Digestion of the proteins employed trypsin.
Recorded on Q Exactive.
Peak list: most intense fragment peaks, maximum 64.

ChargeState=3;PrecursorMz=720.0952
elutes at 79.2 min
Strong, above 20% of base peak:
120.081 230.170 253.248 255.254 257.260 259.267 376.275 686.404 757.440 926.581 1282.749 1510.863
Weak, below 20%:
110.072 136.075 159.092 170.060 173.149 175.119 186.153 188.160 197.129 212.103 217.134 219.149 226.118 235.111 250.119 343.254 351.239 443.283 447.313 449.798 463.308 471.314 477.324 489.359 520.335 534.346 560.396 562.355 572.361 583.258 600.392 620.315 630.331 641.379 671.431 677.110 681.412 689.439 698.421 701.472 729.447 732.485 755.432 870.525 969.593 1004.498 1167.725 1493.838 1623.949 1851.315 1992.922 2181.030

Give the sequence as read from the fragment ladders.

The precursor has m/z 720.0952 and charge 3+, which gives a neutral mass of 2157.264 Da.

In the y series, reading runs from the C-terminus and begins at water plus a proton (19.018):
y1 376.275: +357.257 = K(+229.16)
y2 447.313: +71.038 = A
y3 560.396: +113.083 = L/I
y4 689.439: +129.043 = E
Last y ion to MH+: 1468.83 = a gap, left open

Take a proton (1.007) as the start and read the b series from the N-terminus:
b1 343.254: +342.247 = L/I with the terminal +229.16
b(n) 471.314: +128.060 = a mass that would fit Q, or A + G
b(n) 572.361: +101.047 = T
b(n) 686.404: +114.043 = N
b(n) 757.440: +71.036 = A
b(n) 870.525: +113.085 = L/I
b(n) 969.593: +99.068 = V

b 969.593 plus y 689.439 differs from the neutral mass plus two protons by 500.25 = a gap, left open

These singly charged ions give only part of the sequence: (tmt)-L<128.060>TNALV<500.25>ELAK(tmt). Read L as L or I.

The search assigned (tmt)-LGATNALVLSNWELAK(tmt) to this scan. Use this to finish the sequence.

GA weighs 128.059, for the gap of 128.060.
LSNW weighs 500.238, for the gap of 500.25.
Calculated mass 2157.256 Da; observed 2157.264 Da.

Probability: 99%
Fragment ions: b6 (757.440) | whole tag (230.170) | y1 (376.275) | b5 (686.404) | b7 (870.525) | imm(W) (159.092) | y3 (560.396) | y2 (447.313) | b8 (969.593) | y4 (689.439) | b1 (343.254) | b3 (471.314) | y4-H2O (671.431) | b4 (572.361) | a6 (729.447)